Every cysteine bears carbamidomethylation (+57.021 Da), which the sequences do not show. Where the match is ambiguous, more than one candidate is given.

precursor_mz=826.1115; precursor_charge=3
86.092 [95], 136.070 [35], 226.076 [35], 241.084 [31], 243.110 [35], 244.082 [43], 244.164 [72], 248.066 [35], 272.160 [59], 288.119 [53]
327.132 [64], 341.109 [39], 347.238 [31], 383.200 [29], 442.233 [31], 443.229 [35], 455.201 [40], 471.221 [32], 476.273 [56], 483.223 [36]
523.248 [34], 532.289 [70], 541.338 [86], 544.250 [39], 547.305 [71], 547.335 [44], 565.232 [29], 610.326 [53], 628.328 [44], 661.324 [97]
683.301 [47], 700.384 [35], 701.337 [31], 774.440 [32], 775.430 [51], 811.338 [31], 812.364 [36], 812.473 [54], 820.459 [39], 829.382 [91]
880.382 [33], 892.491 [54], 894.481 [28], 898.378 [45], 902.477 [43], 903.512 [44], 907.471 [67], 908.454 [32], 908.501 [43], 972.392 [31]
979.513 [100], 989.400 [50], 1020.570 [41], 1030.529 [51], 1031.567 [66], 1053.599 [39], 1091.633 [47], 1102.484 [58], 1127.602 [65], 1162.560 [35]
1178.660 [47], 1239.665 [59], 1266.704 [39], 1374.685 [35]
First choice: ASLLDQALPNDVLFSSTYPSLPK
Probability: 90%
Also possible: none
Modified residues: none
Formula: C113H178N26O36
Intensity explained: 17%
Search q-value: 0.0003
Source protein: Signal-induced proliferation-associated 1-like protein 1 (SIPA1L1, O43166)
Precursor neutral mass: 2475.313 Da
Stretches of unproven order: A1-L3, L4-Q6, A7-V12, L13-F14, S16-Y18, P19-L21, P22-K23
Explained peaks: y2 = 244.164; b3 = 272.160; y5 = 541.338; b6-H2O = 610.326; b6 = 628.328; y8 = 892.491; y9 = 979.513; y11 = 1239.665

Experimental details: Material from Homo sapiens was analysed. Experimental condition: strain: 414C2 induced pluripotent stem cell line; material: cells. The digestion used trypsin. Spectra were acquired on TripleTOF 5600.